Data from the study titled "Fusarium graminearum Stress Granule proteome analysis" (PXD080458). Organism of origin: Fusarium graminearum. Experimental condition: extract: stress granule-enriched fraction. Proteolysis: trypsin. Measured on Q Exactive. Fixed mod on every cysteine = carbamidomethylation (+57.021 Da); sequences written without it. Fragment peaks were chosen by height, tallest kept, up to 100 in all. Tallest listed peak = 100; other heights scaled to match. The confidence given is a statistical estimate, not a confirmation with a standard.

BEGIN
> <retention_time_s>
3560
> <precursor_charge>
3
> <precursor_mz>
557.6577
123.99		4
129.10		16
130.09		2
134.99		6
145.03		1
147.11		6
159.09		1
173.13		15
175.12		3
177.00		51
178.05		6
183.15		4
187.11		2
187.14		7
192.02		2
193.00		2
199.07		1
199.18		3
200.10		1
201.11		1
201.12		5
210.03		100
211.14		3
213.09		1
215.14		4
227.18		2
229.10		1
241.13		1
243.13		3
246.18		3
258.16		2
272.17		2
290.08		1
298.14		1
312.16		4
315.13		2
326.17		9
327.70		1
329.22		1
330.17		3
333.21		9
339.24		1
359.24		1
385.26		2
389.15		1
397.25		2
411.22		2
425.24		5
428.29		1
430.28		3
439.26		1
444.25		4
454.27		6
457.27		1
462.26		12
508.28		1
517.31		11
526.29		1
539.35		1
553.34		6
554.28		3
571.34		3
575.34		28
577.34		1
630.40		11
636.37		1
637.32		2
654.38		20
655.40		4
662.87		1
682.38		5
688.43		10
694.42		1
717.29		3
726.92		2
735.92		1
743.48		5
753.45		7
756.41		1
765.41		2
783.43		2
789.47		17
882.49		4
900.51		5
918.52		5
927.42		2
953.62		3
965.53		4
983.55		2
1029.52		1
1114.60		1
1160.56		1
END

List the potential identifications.
SIKPLDVETIIQ[Deamidated]SVK
Confidence: high, 99%
Other contenders: none

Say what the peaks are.
y1-18 (129.10); y1-17 (130.09); y1 (147.11); a2 (173.13); b2 (201.12); y2 (246.18); int(VET-18) (312.16); int(PLD) (326.17); b6^2+ (327.70); b3 (329.22); int(VET) (330.17); y3 (333.21); int(IKP) (339.24); int(PLDV) (425.24); y4-18 (444.25); int(KPLD) (454.27); int(ETII) (457.27); y4 (462.26); b5 (539.35); y5 (575.34); b6-18 (636.37); b6 (654.38); y12-18^2+ (662.87); y6 (688.43); y13-18^2+ (726.92); y13^2+ (735.92); b7 (753.45); y7 (789.47); b8 (882.49); y8-18 (900.51); y8 (918.52); b9-18 (965.53); b9 (983.55); y10-18 (1114.60)

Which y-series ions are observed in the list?
y1, y2, y3, y4, y5, y6, y7, y8 and y13.

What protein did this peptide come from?
pyruvate dehydrogenase (acetyl-transferring) (FUG_LOCUS540531, A0A4U9F3K9, Gibberella zeae), residues 298 to 312; number of other genes with the same peptide: 1.

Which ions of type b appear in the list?
b2, b3, b5, b6, b7, b8 and b9.

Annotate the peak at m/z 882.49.
The ion observed at m/z 882.49 is b8. It represents the first 8 residues (SIKPLDVE), charge 1+.